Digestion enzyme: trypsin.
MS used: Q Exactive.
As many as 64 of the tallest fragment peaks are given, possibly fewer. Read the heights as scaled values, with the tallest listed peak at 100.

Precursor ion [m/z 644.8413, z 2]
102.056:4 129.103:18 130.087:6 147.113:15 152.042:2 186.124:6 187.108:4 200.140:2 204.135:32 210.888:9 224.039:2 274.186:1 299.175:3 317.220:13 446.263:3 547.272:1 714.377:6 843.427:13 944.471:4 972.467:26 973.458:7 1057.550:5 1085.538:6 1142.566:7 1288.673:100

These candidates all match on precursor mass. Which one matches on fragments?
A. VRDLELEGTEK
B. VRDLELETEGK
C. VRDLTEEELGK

C, that is, VRDLTEEELGK. Looking at matched b and y ions, we get 2 for A, 4 for B and 9 for C.

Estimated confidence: high
Assignments:
ion	m/z
y1	147.113
y2	204.135
y3	317.220
y4	446.263
b6	714.377
b7	843.427
b8	972.467
b9	1085.538
b10	1142.566
y1-H2O	129.103
y1-NH3	130.087
y2-H2O	186.124
y2-NH3	187.108
a8	944.471
a9	1057.550
p	1288.673
imm. E	102.056